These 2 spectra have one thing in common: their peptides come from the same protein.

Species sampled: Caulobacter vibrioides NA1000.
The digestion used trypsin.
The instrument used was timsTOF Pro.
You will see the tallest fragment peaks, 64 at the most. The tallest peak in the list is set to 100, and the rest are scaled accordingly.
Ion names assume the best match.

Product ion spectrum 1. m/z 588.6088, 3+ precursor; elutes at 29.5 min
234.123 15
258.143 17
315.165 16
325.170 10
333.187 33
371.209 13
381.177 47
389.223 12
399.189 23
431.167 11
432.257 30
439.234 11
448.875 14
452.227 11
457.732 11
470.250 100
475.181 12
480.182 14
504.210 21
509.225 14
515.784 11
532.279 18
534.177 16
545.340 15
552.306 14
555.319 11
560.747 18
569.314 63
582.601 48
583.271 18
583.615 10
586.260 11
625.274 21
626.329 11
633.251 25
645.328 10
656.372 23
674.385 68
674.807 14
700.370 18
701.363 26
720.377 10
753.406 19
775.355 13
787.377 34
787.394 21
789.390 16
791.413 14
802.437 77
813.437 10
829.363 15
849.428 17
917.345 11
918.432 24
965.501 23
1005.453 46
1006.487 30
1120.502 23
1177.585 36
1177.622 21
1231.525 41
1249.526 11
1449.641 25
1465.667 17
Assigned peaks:
315.17 → b(3)
333.19 → y(3)
399.19 → b(4)-17
470.25 → y(4)
560.75 → y(10)^2
569.31 → y(5)
582.60 → prec-18^3
625.27 → y(11)^2
674.81 → y(12)^2
700.37 → y(6)
787.39 → y(7)
829.36 → b(8)-17
918.43 → y(8)
1005.45 → y(9)
1120.50 → y(10)
1231.53 → y(11)-18
1249.53 → y(11)
1449.64 → y(13)
Leading candidate: QSVTVEDSMSMVHASR, probability 0.99
Further peaks fit a co-eluting peptide: DPYQELGVTR (2+), giving y(4) 432.26, b(4) 504.21, y(5) 545.34, b(5) 633.25, y(6) 674.39, y(7) 802.44, y(8) 965.50

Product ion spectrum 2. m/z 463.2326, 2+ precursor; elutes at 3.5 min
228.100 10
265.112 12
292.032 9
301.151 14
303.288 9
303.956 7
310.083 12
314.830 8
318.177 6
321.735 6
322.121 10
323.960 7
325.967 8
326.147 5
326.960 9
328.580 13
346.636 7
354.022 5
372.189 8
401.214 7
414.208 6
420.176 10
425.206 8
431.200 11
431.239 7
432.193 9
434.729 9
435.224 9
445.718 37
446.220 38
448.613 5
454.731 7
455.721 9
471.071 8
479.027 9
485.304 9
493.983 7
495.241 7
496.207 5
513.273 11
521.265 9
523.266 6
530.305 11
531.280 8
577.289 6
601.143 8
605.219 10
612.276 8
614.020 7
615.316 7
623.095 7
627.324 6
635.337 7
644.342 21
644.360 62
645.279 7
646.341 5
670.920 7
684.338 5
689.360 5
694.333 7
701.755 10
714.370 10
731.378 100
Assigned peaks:
301.15 → internal SNV
414.21 → y(4)-17
431.24 → y(4)
434.73 → y(8)^2
495.24 → b(5)
513.27 → y(5)-17
530.31 → y(5)
627.32 → y(6)-17
644.34 → y(6)
731.38 → y(7)
Leading candidate: GHSNVQGAR, probability 0.99

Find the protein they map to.
NAD-dependent formate dehydrogenase alpha subunit (CCNA_01301, A0A0H3C930).

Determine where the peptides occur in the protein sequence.
GHSNVQGAR (403-411), QSVTVEDSMSMVHASR (522-537).

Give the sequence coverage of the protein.
25/762 residues (3%).